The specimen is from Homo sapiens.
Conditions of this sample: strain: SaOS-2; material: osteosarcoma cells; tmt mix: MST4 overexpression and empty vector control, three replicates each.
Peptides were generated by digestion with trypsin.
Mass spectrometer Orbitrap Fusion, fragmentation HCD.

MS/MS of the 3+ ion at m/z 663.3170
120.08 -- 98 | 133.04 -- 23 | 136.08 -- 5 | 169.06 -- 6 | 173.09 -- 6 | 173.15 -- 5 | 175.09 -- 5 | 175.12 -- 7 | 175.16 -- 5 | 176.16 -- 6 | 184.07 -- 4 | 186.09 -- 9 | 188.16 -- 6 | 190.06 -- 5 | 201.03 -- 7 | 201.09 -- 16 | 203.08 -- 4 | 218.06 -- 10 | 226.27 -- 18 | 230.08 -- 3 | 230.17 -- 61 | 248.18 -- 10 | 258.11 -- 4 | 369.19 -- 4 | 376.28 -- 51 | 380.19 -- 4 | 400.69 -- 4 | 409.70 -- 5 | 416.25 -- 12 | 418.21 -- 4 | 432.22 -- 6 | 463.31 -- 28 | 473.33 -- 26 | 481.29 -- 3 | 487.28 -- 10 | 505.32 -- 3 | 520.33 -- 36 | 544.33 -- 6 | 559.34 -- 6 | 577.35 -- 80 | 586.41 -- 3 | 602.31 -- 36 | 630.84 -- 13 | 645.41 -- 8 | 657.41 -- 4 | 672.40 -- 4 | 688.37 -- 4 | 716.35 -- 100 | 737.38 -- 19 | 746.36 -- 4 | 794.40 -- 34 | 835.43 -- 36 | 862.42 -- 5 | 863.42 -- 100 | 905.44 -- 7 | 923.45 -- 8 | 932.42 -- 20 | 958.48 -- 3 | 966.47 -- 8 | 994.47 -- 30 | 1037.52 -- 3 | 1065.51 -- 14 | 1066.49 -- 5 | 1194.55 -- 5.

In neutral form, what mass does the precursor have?
Using (m/z − 1.00728) × 3, the mass is 1986.929 Da.

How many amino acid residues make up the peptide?
14 residues long.

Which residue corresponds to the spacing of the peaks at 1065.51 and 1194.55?
A residue mass of 129.04, that of glutamate (E), matches the observed gap of 129.04.

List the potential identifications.
- [+229.1629]-WADNFMAEGC[+57.0215]GGSK[+229.1629] (99%)

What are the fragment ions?
376.28 (y(1) +K[+229.1629]), 463.31 (y(2) +S), 520.33 (y(3) +G), 577.35 (y(4) +G), 737.38 (y(5) +C[+57.0215]), 369.19 (y(5)^2), 794.40 (y(6) +G), 923.45 (y(7) +E), 416.25 (b(1) +[+229.1629]-W), 487.28 (b(2) +A), 602.31 (b(3) +D), 716.35 (b(4) +N), 863.42 (b(5) +F), 994.47 (b(6) +M), 1065.51 (b(7) +A), 1194.55 (b(8) +E), 559.34 (y(4)-H2O), 905.44 (y(7)-H2O), 835.43 (a(5)), 966.47 (a(6)), 173.09 (internal-AE-CO), 175.09 (internal-MA-CO), 190.06 (internal-GC[+57.0215]-CO), 201.09 (internal-AE), 203.08 (internal-MA), 218.06 (internal-GC[+57.0215]), 230.08 (internal-DN), 258.11 (internal-AEG), 120.08 (imm F), 133.04 (imm C(cam)), 230.17 (cleaved tag)

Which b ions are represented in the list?
b1, b2, b3, b4, b5, b6, b7 and b8.

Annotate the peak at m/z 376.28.
That's y(1) at m/z 376.28, in other words the last residue (K), charge 1+.

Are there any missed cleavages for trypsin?
The peptide contains none.

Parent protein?
Solute carrier family 35 member F6 (SLC35F6, Q8N357), residues 27 to 40.